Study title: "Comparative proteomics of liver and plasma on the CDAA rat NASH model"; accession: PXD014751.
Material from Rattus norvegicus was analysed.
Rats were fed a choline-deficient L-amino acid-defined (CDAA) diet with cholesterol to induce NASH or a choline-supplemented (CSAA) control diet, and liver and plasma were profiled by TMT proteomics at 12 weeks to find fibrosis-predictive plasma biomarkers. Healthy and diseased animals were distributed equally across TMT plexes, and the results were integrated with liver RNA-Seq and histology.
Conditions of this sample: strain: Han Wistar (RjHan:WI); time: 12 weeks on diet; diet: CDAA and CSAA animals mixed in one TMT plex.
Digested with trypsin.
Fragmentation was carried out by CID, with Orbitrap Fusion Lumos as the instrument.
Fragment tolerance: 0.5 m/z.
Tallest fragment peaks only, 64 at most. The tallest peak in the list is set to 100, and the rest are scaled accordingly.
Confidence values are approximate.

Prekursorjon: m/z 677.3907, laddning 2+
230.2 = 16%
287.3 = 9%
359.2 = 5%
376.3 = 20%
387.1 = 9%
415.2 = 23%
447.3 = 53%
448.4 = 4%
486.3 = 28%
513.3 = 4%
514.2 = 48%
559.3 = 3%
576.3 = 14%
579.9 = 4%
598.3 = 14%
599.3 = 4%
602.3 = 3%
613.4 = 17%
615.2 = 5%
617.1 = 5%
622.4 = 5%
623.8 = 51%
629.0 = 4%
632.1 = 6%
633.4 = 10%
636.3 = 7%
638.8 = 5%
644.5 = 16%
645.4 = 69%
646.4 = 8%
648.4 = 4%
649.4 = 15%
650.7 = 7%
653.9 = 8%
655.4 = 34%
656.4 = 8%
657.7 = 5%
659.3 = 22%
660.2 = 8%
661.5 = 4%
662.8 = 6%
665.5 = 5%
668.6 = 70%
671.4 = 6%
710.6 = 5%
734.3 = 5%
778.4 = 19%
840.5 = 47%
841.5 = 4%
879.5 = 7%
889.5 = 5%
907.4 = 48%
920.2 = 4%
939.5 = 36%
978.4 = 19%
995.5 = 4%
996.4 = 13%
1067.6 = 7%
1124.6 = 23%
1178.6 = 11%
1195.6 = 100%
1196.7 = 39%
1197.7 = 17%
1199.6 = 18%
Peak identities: 376.3 = y1 +K[TMT6plex]; 447.3 = y2 +A; 576.3 = y3 +E; 840.5 = y5 +YT; 939.5 = y6 +V; 1067.6 = y7 +Q; 287.3 = b1 +[TMT6plex]-G; 415.2 = b2 +Q; 514.2 = b3 +V; 778.4 = b5 +YT; 907.4 = b6 +E; 978.4 = b7 +A; 359.2 = y1-NH3; 559.3 = y3-NH3; 889.5 = b6-H2O; 387.1 = a2; 486.3 = a3; 649.4 = a4; 879.5 = a6; 659.3 = b4-H2O or y4-H2O; 668.6 = prec-H2O(2+); 448.4 = y2 13C; 841.5 = y5 13C
Peptide call: [TMT6plex]-GQVYTEAK[TMT6plex]
Estimated confidence: 99%
Other candidates: nothing close
PTMs: a TMT 6/10/11-plex tag on the N-terminus and a TMT 6/10/11-plex tag on K8; Formula: C55[13C]8H102N12[15N]2O18; Intensity explained: 47%; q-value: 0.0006; From protein: Dolichyl-diphosphooligosaccharide--protein glycosyltransferase subunit STT3A (Stt3a, A0A8I6AND0); Protein positions: 696-703; Observed mass: 1352.767 Da; Termini: one end was not made by the enzyme; Order taken from the database: Y4-T5